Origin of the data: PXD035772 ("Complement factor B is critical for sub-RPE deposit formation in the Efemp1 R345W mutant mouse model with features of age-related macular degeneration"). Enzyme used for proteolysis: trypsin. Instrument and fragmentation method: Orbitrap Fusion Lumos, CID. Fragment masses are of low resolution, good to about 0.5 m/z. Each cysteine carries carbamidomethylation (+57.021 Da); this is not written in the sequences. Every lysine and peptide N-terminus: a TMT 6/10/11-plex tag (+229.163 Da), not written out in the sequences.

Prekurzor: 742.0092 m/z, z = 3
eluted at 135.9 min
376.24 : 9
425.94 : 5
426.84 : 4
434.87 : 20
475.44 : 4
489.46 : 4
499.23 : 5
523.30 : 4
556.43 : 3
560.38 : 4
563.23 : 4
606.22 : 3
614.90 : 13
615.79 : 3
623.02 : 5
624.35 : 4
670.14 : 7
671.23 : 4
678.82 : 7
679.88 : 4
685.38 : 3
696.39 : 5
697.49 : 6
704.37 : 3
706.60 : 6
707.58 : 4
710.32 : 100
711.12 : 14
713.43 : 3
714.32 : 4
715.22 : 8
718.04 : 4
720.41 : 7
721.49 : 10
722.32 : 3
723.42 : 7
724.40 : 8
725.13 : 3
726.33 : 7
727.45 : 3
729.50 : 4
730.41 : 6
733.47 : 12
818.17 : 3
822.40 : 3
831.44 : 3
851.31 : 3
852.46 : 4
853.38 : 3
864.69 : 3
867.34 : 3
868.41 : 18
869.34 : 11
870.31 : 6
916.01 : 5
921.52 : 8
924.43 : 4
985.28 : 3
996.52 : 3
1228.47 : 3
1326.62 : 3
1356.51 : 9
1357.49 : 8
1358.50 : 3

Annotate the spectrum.
376.24 y1, 523.30 y2, 624.35 y3, 868.41 y5, 434.87 y5^2+, 996.52 y6, 563.23 y7^2+, 723.42 b4, 985.28 b6, 1228.47 b8, 614.90 b8^2+, 1356.51 b9, 678.82 b9^2+, 869.34 y5 isotope, 1357.49 b9 isotope

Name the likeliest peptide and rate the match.
DMCSFDNEQPFTM[Oxidation]K
Posterior probability: 0.99
Next best: -

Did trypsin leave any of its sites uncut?
There are none.

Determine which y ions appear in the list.
y1, y2, y3, y5, y6 and y7.

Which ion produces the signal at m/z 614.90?
Identity of m/z 614.90: b8^2+ - the first 8 residues (DMCSFDNE), charge 2+.

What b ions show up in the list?
b4, b6, b8 and b9.